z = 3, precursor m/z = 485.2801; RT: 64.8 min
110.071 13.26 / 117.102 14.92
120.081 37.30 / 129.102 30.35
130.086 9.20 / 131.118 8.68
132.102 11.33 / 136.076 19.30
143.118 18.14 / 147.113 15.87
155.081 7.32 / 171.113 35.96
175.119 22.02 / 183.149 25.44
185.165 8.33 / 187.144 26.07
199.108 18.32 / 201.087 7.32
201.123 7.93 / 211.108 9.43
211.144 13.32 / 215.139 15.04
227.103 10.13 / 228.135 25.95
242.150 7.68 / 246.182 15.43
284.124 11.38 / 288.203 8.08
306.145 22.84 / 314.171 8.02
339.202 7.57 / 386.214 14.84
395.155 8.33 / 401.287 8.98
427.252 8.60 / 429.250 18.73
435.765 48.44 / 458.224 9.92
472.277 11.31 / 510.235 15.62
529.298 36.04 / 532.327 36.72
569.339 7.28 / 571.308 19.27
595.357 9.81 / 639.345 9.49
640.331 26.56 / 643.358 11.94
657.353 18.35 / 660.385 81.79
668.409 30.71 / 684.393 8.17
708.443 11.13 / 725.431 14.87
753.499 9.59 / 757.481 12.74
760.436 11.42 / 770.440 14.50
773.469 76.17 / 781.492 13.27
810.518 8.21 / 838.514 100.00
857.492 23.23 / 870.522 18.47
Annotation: y1 +K = 147.113 | y2 +V = 246.182 | y4 +PE = 472.277 | y5 +G = 529.298 | y6 +Q = 657.353 | y7 +L = 770.440 | b2 +IT = 215.139 | b6 = 571.308 | b7 +L = 684.393 | y1-H2O = 129.102 | y1-NH3 = 130.086 | y6-H2O = 639.345 | y6-NH3 = 640.331 | a2 = 187.144
Leading candidate: ITGVAELLQGPEVK (prob. 0.99)
Chemical formula: C65H112N16O21; Monoisotopic mass: 1452.8188 Da; Precursor error: -0.2 ppm; Share of listed intensity explained: 21%; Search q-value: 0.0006; Order not fixed by the main ion series: I1-T2, G3-E6, P11-E12

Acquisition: Proteins were cut into peptides with trypsin. Acquisition: HCD on Orbitrap Exploris 480.